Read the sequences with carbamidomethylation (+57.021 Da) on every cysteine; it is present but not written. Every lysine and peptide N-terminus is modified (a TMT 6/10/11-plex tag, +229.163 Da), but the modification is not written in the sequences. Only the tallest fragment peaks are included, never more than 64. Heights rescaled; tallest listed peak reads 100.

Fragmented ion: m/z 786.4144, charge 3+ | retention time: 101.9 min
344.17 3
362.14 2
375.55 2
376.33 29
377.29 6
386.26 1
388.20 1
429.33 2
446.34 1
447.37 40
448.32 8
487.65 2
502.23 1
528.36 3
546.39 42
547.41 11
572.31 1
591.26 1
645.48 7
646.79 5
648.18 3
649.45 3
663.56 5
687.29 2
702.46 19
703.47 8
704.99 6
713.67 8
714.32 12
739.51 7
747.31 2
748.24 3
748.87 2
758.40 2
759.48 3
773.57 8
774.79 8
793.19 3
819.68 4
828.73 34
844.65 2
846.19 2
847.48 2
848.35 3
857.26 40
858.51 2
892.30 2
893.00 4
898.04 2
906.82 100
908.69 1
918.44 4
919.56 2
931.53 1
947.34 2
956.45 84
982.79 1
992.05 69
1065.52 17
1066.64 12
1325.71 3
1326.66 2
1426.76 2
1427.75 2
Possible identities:
* GLATDACM[Oxidation]PYTSAAGVVAK [99%]
Mass error: +1.7 ppm; Bond coverage: 11 of 18; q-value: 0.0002; Stretches of unproven order: G1-C7, P9-Y10
Annotated peaks: 376.33 is y1, 377.29 is y1 13C, 447.37 is y2, 448.32 is y2 13C, 528.36 is y3-H2O, 546.39 is y3, 547.41 is y3 13C, 645.48 is y4, 646.79 is y11 2+, 663.56 is b10 2+, 702.46 is y5, 703.47 is y5 13C, 704.99 is b11-H2O 2+, 714.32 is b11 2+, 773.57 is y6, 828.73 is b14 2+, 844.65 is y7, 857.26 is b15 2+, 906.82 is b16 2+, 918.44 is b7, 919.56 is b7 13C, 956.45 is b17 2+, 1065.52 is b8, 1066.64 is b8 13C, 1325.71 is b10, 1326.66 is b10 13C, 1426.76 is b11, 1427.75 is b11 13C

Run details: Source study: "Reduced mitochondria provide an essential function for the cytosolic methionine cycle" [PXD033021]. The specimen is from Paratrimastix pyriformis. The sample: material: cells; tmt channels: differential centrifugation subcellular fractions (LOPIT). Protein digestion was performed with trypsin. The fragmentation method was CID, and the measurements were made on Orbitrap Fusion. Fragments were measured at unit resolution, so match them within 0.5 m/z.